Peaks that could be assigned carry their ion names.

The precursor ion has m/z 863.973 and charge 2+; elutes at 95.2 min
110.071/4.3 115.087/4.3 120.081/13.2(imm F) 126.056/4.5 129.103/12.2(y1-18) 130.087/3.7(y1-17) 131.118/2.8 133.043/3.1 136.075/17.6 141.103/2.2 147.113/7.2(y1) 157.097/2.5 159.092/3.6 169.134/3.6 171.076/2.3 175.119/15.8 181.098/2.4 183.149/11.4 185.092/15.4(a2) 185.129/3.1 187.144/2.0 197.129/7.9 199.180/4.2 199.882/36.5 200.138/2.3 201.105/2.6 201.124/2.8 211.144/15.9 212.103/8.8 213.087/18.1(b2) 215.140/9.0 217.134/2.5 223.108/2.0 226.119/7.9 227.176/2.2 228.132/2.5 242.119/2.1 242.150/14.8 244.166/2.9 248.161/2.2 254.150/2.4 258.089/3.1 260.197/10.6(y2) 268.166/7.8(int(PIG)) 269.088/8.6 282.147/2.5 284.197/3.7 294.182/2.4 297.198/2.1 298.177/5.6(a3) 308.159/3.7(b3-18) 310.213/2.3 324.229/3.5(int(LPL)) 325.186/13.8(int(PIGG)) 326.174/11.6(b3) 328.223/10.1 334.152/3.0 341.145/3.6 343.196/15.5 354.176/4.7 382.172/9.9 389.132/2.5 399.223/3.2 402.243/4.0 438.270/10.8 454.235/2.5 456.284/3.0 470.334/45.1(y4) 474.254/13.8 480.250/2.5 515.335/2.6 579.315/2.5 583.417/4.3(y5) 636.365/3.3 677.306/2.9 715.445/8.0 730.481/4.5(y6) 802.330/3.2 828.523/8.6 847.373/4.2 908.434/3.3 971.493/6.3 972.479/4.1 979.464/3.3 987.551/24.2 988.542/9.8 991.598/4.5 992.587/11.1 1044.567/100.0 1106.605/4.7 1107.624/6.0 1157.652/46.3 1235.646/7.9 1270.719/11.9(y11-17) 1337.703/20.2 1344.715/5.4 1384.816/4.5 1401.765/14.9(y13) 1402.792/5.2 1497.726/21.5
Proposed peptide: DPIGGSNENLFLPLLK
Assignment confidence: very likely, 90%
Mods: none | Formula: C79H127N19O24 | Share of listed intensity explained: 24% | Bond coverage: 7 of 15 | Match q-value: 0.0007 | Protein: Ryanodine receptor isoform X1 (LOC408680, A0A7M7GWS7) | Protein positions: 1921-1936 | Observed mass: 1725.931 Da | Order not fixed by the main ion series: D1-P2, G4-L10, P13-L14
Probable co-eluting peptide: MPC(cam)TEDYLSLILNR [z=2] - y1 175.119, b3 389.132, y3 402.243, y6 715.445, y8 991.598

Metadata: Taxon: Apis mellifera. The peptides come from proteins digested with trypsin. The instrument in this experiment was Q Exactive.